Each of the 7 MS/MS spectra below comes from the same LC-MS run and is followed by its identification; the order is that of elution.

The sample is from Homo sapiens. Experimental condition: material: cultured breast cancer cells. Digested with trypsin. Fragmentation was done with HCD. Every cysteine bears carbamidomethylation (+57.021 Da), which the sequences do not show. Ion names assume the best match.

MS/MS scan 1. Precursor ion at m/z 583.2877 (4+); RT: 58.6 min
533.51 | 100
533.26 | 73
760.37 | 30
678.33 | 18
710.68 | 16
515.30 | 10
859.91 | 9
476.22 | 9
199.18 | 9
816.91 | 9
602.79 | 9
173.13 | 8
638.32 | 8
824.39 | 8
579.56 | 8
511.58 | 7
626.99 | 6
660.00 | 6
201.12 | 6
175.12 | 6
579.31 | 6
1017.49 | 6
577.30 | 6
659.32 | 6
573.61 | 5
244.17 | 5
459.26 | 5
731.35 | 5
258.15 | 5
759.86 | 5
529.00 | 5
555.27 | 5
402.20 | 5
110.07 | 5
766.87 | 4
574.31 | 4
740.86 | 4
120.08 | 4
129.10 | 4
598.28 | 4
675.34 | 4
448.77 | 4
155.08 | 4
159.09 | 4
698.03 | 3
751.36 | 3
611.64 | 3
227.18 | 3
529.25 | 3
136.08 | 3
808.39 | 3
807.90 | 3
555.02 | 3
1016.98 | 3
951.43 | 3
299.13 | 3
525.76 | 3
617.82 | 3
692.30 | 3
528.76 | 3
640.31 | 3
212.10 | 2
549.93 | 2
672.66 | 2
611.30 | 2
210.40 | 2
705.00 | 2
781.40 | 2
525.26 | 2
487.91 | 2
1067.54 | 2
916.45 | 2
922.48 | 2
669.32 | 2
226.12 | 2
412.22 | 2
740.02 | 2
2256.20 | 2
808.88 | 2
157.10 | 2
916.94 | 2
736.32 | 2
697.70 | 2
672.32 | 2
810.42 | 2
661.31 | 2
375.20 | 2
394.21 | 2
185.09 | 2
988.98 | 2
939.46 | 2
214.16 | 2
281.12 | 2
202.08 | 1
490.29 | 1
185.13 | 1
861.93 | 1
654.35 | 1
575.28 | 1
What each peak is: 175.12 (y1); 515.30 (y4); 258.15 (y4(2+)); 810.42 (y7); 939.46 (y8); 1067.54 (y9); 602.79 (y10(2+)); 402.20 (y10(3+)); 638.32 (y11(2+)); 731.35 (y12(2+)); 487.91 (y12(3+)); 766.87 (y13(2+)); 511.58 (y13(3+)); 824.39 (y14(2+)); 549.93 (y14(3+)); 859.91 (y15(2+)); 573.61 (y15(3+)); 916.45 (y16(2+)); 611.30 (y16(3+)); 640.31 (y17(3+)); 659.32 (y18(3+)); 1016.98 (y19(2+)); 678.33 (y19(3+)); 710.68 (y20(3+)); 533.26 (y20(4+)); 555.02 (y21(4+)); 201.12 (b2); 412.22 (b5); 525.26 (y9-18(2+)); 525.76 (y9-17(2+)); 394.21 (b5-18); 173.13 (a2); 202.08 (int. GGS); 212.10 (int. PGG); 299.13 (int. SPGG); 110.07 (imm H); 159.09 (imm W); 533.51 (y20(4+)+i); 555.27 (y21(4+)+i); 611.64 (y16(3+)+i); 1017.49 (y19(2+)+i)
Top hit: LSPGGSLADAWAHQEGTHPKDR
Assignment confidence: almost certain
Backbone bonds with an ion: 17 of 21
From protein: Serine/threonine-protein kinase TBK1 (TBK1, Q9UHD2)
Protein's organism: Homo sapiens
Stretches of unproven order: G16-H18, P19-D21

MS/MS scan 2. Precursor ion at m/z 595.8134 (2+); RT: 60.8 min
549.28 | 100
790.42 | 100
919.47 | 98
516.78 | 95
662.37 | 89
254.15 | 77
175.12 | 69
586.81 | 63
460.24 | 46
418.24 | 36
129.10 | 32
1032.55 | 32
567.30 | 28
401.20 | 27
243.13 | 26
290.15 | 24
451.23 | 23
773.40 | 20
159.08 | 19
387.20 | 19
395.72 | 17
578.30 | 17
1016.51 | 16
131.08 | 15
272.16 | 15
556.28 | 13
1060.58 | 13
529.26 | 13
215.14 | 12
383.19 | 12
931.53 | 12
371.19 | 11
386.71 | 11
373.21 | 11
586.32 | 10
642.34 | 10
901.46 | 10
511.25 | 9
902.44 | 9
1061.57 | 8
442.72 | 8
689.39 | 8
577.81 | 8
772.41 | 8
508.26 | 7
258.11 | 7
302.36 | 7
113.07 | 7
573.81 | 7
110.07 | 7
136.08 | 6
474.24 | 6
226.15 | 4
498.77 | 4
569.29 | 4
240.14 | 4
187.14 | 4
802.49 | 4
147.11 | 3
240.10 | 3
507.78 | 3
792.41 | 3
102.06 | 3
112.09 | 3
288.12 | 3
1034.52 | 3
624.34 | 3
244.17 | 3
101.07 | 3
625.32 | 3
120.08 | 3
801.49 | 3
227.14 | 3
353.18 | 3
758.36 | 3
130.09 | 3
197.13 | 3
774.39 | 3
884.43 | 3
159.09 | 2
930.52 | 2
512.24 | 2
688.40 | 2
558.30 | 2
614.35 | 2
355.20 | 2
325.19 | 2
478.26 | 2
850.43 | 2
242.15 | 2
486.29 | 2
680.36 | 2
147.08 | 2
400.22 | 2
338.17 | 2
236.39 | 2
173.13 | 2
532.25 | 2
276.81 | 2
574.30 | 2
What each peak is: 175.12 (y1); 290.15 (y2); 418.24 (y3); 549.28 (y4); 662.37 (y5); 790.42 (y6); 395.72 (y6(2+)); 919.47 (y7); 460.24 (y7(2+)); 1032.55 (y8); 516.78 (y8(2+)); 567.30 (y9(2+)); 159.08 (b2); 272.16 (b3); 401.20 (b4); 529.26 (b5); 642.34 (b6); 1016.51 (b9); 772.41 (y6-18); 773.40 (y6-17); 386.71 (y6-18(2+)); 387.20 (y6-17(2+)); 901.46 (y7-18); 902.44 (y7-17); 451.23 (y7-18(2+)); 507.78 (y8-18(2+)); 508.26 (y8-17(2+)); 558.30 (y9-18(2+)); 254.15 (b3-18); 383.19 (b4-18); 511.25 (b5-18); 624.34 (b6-18); 625.32 (b6-17); 131.08 (a2); 244.17 (a3); 373.21 (a4); 614.35 (a6); 586.81 (precursor-18(2+)); 187.14 (int. TL-28); 197.13 (int. TL-18); 215.14 (int. TL); 240.10 (int. EQ-18); 242.15 (int. QI); 243.13 (int. LE); 258.11 (int. EQ); 353.18 (int. LEQ-18); 371.19 (int. LEQ); 101.07 (imm Q); 102.06 (imm E); 112.09 (imm R-17)
Top hit: GTLEQIMKDR
Assignment confidence: almost certain
Backbone bonds with an ion: 9 of 9
Stretches of unproven order: none

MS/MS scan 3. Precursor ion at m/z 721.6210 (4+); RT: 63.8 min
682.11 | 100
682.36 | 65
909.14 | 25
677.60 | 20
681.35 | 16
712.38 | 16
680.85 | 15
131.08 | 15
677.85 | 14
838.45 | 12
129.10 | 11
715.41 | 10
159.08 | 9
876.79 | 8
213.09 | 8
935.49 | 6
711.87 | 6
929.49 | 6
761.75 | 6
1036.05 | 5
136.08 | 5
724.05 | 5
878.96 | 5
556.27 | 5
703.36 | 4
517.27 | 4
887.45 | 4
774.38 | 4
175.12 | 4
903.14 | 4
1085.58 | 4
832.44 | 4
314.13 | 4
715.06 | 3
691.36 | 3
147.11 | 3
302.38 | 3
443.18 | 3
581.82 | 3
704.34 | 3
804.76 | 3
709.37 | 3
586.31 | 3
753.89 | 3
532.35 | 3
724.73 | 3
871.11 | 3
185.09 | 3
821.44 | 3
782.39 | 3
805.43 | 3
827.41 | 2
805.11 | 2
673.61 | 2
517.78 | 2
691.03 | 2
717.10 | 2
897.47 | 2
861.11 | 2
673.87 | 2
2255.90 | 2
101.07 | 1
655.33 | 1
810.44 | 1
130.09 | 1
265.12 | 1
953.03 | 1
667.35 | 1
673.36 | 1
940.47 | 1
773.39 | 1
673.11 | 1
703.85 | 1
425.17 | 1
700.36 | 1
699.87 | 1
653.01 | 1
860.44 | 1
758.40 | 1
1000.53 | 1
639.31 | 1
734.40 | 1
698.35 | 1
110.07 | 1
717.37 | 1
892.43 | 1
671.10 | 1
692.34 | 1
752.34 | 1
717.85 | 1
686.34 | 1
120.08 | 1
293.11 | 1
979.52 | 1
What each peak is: 147.11 (y1); 532.35 (y5); 734.40 (y7); 821.44 (y8); 935.49 (y9); 581.82 (y11(2+)); 753.89 (y14(2+)); 810.44 (y15(2+)); 878.96 (y16(2+)); 586.31 (y16(3+)); 929.49 (y17(2+)); 653.01 (y18(3+)); 1036.05 (y19(2+)); 691.03 (y19(3+)); 1085.58 (y20(2+)); 724.05 (y20(3+)); 761.75 (y21(3+)); 804.76 (y22(3+)); 838.45 (y23(3+)); 876.79 (y24(3+)); 909.14 (y25(3+)); 682.11 (y25(4+)); 159.08 (b2); 129.10 (y1-18); 130.09 (y1-17); 680.85 (b13-17(2+)); 131.08 (a2); 314.13 (int. PDT); 443.18 (int. PDTE); 655.33 (int. PDTELV); 110.07 (imm H); 681.35 (b13-17(2+)+i); 682.36 (y25(4+)+i); 691.36 (y19(3+)+i)
Top hit: SAPDTELVNVTHLNTEVKNSSDTGKVK
Assignment confidence: almost certain
Backbone bonds with an ion: 18 of 26
From protein: Cyclin-dependent kinase 12 (CDK12, Q9NYV4)
Protein's organism: Homo sapiens
Stretches of unproven order: S1-A2, N14-E16, V17-K18, S21-D22, T23-V26

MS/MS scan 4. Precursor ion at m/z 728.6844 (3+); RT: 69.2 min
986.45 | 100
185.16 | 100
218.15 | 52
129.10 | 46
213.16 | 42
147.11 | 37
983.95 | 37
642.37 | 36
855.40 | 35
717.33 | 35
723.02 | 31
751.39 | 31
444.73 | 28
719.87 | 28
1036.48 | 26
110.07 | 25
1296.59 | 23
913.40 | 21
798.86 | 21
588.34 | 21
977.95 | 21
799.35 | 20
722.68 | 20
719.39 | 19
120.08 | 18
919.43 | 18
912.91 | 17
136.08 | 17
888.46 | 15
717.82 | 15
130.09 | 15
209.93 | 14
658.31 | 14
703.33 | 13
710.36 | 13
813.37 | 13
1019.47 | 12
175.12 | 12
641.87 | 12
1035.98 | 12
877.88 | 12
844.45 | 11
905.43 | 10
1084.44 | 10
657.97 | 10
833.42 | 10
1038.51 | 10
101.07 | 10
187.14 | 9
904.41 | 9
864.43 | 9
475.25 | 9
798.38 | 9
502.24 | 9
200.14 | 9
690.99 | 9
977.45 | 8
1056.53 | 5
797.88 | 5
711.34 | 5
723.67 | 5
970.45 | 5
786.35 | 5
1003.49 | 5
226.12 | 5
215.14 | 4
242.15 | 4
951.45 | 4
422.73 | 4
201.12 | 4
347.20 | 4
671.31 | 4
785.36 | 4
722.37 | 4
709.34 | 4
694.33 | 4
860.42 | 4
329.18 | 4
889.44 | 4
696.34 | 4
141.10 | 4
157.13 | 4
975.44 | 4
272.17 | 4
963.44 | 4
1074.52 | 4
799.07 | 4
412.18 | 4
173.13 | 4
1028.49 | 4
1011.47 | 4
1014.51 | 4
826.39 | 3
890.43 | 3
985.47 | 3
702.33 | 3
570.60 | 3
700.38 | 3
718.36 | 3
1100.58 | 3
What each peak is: 147.11 (y1); 218.15 (y2); 347.20 (y3); 588.34 (y5); 751.39 (y6); 888.46 (y7); 444.73 (y7(2+)); 1003.49 (y8); 502.24 (y8(2+)); 1074.52 (y9); 797.88 (y13(2+)); 912.91 (y15(2+)); 986.45 (y16(2+)); 1035.98 (y17(2+)); 690.99 (y17(3+)); 213.16 (b2); 475.25 (b4); 860.42 (b7); 1296.59 (b11); 717.33 (b12(2+)); 798.86 (b13(2+)); 855.40 (b14(2+)); 919.43 (b15(2+)); 983.95 (b16(2+)); 1019.47 (b17(2+)); 129.10 (y1-18); 130.09 (y1-17); 200.14 (y2-18); 201.12 (y2-17); 329.18 (y3-18); 985.47 (y8-18); 1056.53 (y9-18); 904.41 (y15-17(2+)); 977.45 (y16-18(2+)); 977.95 (y16-17(2+)); 975.44 (b16-17(2+)); 185.16 (a2); 722.68 (precursor-18(3+)); 723.02 (precursor-17(3+)); 242.15 (int. LQ); 101.07 (imm Q); 110.07 (imm H); 120.08 (imm F); 136.08 (imm Y); 798.38 (y13(2+)+i); 913.40 (y15(2+)+i); 1036.48 (y17(2+)+i)
Top hit: LVFDDRNYSADHYLQEAK
Assignment confidence: almost certain
Backbone bonds with an ion: 15 of 17
From protein: AF4/FMR2 family member 4 (AFF4, Q9UHB7)
Protein's organism: Homo sapiens
Stretches of unproven order: R6-N7, Y8-S9

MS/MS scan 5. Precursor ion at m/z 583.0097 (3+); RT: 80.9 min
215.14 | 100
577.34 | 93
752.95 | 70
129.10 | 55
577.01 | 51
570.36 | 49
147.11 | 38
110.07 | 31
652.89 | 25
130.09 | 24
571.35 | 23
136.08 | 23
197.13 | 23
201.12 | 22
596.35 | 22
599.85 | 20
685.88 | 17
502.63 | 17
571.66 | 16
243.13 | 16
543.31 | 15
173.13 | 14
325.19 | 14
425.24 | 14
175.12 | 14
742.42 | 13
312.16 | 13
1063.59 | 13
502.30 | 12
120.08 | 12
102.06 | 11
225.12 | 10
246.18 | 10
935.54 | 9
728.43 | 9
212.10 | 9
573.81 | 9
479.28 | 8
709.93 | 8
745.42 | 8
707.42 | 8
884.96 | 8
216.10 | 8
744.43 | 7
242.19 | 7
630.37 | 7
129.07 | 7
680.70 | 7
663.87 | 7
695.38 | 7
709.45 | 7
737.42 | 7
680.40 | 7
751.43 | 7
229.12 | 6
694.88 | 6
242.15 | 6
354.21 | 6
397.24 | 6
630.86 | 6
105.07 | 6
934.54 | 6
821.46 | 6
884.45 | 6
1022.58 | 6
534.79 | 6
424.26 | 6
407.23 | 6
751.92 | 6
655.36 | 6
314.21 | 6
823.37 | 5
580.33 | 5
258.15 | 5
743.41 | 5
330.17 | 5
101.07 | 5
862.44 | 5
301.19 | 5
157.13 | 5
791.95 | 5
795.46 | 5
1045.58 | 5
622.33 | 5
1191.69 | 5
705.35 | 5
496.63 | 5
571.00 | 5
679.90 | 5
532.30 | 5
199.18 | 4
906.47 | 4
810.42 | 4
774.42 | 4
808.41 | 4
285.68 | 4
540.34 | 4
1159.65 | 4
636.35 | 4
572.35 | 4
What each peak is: 147.11 (y1); 246.18 (y2); 570.36 (y5); 285.68 (y5(2+)); 707.42 (y6); 354.21 (y6(2+)); 821.46 (y7); 934.54 (y8); 1063.59 (y9); 532.30 (y9(2+)); 1191.69 (y10); 596.35 (y10(2+)); 652.89 (y11(2+)); 752.95 (y13(2+)); 502.30 (y13(3+)); 243.13 (b2); 330.17 (b3); 694.88 (b12(2+)); 129.10 (y1-18); 130.09 (y1-17); 1045.58 (y9-18); 744.43 (y13-17(2+)); 225.12 (b2-18); 312.16 (b3-18); 425.24 (b4-18); 795.46 (b7-18); 1159.65 (b10-18); 580.33 (b10-18(2+)); 685.88 (b12-18(2+)); 742.42 (b13-18(2+)); 791.95 (b14-18(2+)); 102.06 (a1); 215.14 (a2); 577.01 (precursor-18(3+)); 173.13 (int. IS-28); 201.12 (int. IS); 212.10 (int. PN); 242.19 (int. LK); 258.15 (int. KE); 314.21 (int. ISL); 325.19 (int. PNI); 424.26 (int. PNIV); 110.07 (imm H); 502.63 (y13(3+)+i); 577.34 (precursor-18(3+)+i); 695.38 (b12(2+)+i)
Top hit: EISLLKELNHPNIVK
Assignment confidence: almost certain
Backbone bonds with an ion: 12 of 14
From protein: Cyclin-dependent kinase 2 (CDK2, P24941)
Protein's organism: Homo sapiens
Stretches of unproven order: E1-I2, P11-N12

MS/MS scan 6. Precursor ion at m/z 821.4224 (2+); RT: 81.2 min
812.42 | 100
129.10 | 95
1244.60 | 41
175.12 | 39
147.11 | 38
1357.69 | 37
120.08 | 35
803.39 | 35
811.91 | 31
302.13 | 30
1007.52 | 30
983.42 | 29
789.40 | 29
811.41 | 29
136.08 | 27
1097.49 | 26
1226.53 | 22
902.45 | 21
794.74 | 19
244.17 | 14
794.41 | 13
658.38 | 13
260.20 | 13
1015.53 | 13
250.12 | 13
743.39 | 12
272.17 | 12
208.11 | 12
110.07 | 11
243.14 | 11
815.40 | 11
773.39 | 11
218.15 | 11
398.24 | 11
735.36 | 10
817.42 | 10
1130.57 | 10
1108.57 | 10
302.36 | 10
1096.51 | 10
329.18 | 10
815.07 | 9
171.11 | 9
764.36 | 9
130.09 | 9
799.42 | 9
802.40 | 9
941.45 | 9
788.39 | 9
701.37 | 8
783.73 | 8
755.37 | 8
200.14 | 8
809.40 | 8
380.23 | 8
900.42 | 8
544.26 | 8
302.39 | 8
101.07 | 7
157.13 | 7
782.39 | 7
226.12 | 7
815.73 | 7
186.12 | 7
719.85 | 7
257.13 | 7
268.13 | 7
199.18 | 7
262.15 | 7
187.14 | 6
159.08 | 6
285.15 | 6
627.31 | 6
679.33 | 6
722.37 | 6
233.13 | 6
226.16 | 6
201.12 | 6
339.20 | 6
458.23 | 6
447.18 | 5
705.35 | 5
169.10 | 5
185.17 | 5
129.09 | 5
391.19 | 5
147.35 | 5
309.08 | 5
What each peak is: 147.11 (y1); 218.15 (y2); 658.38 (y6); 902.45 (y8); 1015.53 (y9); 1130.57 (y10); 1244.60 (y11); 1357.69 (y12); 743.39 (y13(2+)); 285.15 (b2); 398.24 (b3); 627.31 (b5); 129.10 (y1-18); 130.09 (y1-17); 200.14 (y2-18); 201.12 (y2-17); 329.18 (y3-17); 268.13 (b2-17); 380.23 (b3-18); 722.37 (b6-18); 812.42 (precursor-18(2+)); 101.07 (imm Q)
Top hit: [Acetyl]-NKLNDLEDALQQAK
Assignment confidence: almost certain
Backbone bonds with an ion: 9 of 13
From protein: Keratin, type II cytoskeletal 1 (KRT1, P04264)
Protein's organism: Homo sapiens
Stretches of unproven order: E7-D8, A9-Q12

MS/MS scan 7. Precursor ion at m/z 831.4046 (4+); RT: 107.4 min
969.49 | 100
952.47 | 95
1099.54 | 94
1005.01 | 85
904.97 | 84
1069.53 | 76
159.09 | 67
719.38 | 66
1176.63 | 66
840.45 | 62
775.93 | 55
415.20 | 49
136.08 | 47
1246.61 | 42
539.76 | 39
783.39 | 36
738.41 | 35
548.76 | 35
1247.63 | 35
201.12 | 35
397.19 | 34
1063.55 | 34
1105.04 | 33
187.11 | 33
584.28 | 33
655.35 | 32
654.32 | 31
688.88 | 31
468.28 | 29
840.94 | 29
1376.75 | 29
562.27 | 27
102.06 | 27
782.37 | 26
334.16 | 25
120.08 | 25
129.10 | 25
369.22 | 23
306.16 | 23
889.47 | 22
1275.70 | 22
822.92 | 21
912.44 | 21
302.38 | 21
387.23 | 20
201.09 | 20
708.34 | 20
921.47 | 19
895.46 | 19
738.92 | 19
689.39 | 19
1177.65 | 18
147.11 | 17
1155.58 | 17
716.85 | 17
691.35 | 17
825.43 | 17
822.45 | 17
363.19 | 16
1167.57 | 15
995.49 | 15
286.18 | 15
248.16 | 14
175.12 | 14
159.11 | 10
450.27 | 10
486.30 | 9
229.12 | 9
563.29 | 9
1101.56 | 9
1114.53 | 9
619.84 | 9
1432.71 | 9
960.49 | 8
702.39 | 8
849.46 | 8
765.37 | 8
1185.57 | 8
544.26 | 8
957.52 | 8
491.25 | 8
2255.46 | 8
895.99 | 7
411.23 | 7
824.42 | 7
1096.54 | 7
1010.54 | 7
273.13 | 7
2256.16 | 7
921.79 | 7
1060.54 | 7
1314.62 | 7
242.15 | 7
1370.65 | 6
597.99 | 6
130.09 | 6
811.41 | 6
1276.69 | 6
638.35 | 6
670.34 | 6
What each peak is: 175.12 (y1); 563.29 (y9(2+)); 619.84 (y10(2+)); 655.35 (y11(2+)); 719.38 (y12(2+)); 775.93 (y13(2+)); 840.45 (y14(2+)); 904.97 (y15(2+)); 969.49 (y16(2+)); 1005.01 (y17(2+)); 670.34 (y17(3+)); 1069.53 (y18(2+)); 1105.04 (y19(2+)); 1155.58 (y20(2+)); 783.39 (b7); 912.44 (b8); 1114.53 (b10); 1185.57 (b11); 1314.62 (b12); 960.49 (y16-18(2+)); 1060.54 (y18-18(2+)); 765.37 (b7-18); 995.49 (b9-18); 1096.54 (b10-18); 548.76 (b10-18(2+)); 1167.57 (b11-18); 584.28 (b11-18(2+)); 286.18 (int. ALT); 102.06 (imm E)
Top hit: [Gln->pyro-Glu]-QAKTELEETTAEAEEEIQALTAHRDEIQR
Assignment confidence: almost certain
Backbone bonds with an ion: 15 of 28
From protein: Citron Rho-interacting kinase (CIT, O14578)
Protein's organism: Homo sapiens
Stretches of unproven order: Q1-E7, T21-Q28